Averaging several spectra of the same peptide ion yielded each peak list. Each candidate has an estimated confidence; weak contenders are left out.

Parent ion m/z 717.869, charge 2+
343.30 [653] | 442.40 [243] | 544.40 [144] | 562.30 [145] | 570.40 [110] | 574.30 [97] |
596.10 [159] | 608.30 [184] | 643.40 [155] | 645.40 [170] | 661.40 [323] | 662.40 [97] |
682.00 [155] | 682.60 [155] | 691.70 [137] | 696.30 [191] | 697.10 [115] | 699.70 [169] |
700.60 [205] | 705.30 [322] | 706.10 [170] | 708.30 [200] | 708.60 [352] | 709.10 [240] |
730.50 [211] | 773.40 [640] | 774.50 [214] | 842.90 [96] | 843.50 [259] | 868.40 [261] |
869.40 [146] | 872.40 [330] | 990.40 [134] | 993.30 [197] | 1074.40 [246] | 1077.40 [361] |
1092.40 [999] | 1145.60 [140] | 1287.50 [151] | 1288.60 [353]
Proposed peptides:
1) DEISFLC(+57.02)QVPVK - very strong, 99%
Modifications: carbamidomethylation on C7
Matched intensity: 49%
Protein: Serine/threonine-protein kinase cds1 (cds1, Q09170)
Protein positions: 139-150
Order not fixed by the main ion series: D1-E2, P10-V11
Peak assignments: 343.30 y3, 442.40 y4, 570.40 y5, 574.30 b5-H2O, 596.10 y10(2+), 705.30 b6, 708.60 parent-H2O(2+), 730.50 y6, 843.50 y7, 990.40 y8, 993.30 b8, 1074.40 b9-H2O, 1077.40 y9, 1092.40 b9, 1288.60 b11

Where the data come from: Species: Schizosaccharomyces pombe. Fragmented by CID. Fragment m/z values are accurate only to about 0.5.